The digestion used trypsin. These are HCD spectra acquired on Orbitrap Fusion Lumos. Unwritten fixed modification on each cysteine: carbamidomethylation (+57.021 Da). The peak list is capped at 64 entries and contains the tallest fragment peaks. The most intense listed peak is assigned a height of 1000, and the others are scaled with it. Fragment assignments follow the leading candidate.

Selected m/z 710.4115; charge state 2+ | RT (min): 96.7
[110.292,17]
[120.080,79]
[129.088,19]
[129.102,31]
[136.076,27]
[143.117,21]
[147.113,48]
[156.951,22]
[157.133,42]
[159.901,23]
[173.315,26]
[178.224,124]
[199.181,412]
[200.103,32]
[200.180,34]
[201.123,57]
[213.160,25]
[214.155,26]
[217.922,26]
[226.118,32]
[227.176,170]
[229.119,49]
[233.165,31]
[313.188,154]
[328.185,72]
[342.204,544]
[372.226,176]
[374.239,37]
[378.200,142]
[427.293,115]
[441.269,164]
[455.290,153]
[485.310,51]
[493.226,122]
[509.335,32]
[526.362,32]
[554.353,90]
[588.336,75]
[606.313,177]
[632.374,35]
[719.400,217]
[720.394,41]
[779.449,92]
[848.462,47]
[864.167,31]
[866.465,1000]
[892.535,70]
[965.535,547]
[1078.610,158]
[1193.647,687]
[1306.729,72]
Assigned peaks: 147.11 is y1 +K, 378.20 is y4 +GSS, 493.23 is y5 +D, 606.31 is y6 +L, 719.40 is y7 +L, 866.47 is y8 +F, 965.54 is y9 +V, 1078.61 is y10 +L, 1193.65 is y11 +D, 1306.73 is y12 +L, 227.18 is b2 +LL, 342.20 is b3 +D, 455.29 is b4 +L, 554.35 is b5 +V, 129.10 is y1-H2O, 848.46 is y8-H2O, 199.18 is a2, 427.29 is a4, 526.36 is a5, 201.12 is internal-LD-CO, 213.16 is internal-LV, 229.12 is internal-LD, 328.19 is internal-DLV, 441.27 is internal-LDLV, 120.08 is imm. F
Top hit: LLDLVFLLDGSSK [0.99]
Molecular formula: C66H110N14O20
Calculated monoisotopic mass: 1418.8021 Da
Intensity explained: 80%
Bonds covered: 10 of 12
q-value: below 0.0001